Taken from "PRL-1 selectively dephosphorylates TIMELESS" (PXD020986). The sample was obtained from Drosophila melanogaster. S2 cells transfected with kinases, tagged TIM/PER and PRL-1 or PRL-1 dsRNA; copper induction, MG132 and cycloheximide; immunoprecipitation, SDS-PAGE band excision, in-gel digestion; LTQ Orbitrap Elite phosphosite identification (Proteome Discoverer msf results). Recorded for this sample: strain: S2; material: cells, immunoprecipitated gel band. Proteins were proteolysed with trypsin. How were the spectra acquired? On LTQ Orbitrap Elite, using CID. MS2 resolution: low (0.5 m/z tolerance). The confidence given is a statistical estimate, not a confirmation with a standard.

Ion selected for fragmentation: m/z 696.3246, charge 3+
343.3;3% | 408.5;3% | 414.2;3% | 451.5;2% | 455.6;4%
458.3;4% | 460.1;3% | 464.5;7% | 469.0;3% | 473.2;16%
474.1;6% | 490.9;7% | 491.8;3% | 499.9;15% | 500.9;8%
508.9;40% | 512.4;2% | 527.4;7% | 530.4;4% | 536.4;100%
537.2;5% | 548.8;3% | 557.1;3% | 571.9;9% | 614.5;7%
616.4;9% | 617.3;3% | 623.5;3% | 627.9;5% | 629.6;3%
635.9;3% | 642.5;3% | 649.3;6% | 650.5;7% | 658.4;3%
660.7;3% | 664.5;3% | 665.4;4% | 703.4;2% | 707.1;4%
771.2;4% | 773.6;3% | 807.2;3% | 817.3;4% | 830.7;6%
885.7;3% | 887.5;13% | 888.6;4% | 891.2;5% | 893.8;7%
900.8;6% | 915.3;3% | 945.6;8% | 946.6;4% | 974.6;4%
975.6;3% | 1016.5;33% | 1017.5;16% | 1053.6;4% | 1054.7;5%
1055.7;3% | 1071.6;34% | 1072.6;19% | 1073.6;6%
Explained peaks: 343.3 [b2] | 458.3 [b3] | 473.2 [b8++] | 499.9 [b9-H2O++] | 508.9 [b9++] | 512.4 [y4-H2O] | 530.4 [y4] | 536.4 [y10++] | 571.9 [y11++] | 616.4 [b5] | 617.3 [b5 M+1] | 635.9 [y12++] | 703.4 [b6] | 773.6 [y6] | 887.5 [y8] | 888.6 [y8 M+1] | 945.6 [b8] | 946.6 [b8 M+1] | 974.6 [y9] | 975.6 [y9 M+1] | 1016.5 [b9] | 1017.5 [b9 M+1] | 1071.6 [y10] | 1072.6 [y10 M+1]
Ranking:
* RWDGTSNQAPSGGDQQLNR [99%]
PTMs: none; Backbone bonds with an ion: 11 of 18; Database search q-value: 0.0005; Measured neutral mass: 2085.952 Da